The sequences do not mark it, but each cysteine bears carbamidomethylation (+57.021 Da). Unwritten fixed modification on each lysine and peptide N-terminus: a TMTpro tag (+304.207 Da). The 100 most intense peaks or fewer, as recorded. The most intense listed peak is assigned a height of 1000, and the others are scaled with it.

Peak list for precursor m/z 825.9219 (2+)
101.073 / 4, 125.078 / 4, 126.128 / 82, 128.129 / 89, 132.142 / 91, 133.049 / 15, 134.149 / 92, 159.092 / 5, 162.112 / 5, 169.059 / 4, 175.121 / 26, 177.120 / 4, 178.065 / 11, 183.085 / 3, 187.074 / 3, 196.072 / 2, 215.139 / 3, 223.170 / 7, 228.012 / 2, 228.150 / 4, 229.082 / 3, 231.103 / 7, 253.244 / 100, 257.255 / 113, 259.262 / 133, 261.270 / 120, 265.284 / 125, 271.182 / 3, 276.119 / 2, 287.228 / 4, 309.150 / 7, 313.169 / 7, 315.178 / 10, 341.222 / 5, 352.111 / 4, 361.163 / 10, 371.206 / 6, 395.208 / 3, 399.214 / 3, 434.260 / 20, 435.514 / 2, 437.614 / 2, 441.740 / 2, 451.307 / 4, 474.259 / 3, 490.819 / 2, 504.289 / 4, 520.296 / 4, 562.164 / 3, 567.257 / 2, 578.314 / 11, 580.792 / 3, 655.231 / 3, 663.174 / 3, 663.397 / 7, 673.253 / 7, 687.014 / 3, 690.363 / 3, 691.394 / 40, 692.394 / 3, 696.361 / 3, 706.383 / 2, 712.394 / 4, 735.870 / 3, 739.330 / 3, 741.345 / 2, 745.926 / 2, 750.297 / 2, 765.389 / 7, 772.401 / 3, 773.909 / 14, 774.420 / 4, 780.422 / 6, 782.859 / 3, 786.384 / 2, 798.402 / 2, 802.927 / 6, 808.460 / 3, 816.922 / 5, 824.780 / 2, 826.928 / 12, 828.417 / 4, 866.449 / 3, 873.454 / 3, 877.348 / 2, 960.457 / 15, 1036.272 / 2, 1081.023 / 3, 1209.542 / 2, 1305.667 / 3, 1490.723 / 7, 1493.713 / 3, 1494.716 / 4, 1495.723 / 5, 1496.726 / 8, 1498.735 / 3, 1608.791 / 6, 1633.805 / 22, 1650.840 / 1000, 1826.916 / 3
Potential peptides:
1. ESGIPTCQGELR: 0.90
Chemical formula: C62[13C]7H116N18[15N]2O24S; Precursor neutral mass: 1649.829 Da
Peak identities: 101.073 = Imm-Q; 126.128 = tag reporter; 128.129 = tag reporter; 132.142 = tag reporter; 134.149 = tag reporter; 175.121 = y1; 271.182 = y2-NH3; 434.260 = b1; 578.314 = b3; 691.394 = b4; 692.394 = b4 isotope; 816.922 = precursor-H2O++; 960.457 = y8

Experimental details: The sample material stems from Cricetulus griseus. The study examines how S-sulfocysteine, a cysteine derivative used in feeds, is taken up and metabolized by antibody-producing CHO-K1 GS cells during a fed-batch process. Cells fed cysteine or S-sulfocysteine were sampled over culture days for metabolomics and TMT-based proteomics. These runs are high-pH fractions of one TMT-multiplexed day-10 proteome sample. Digestion: trypsin. Mass spectrometer used: timsTOF Pro.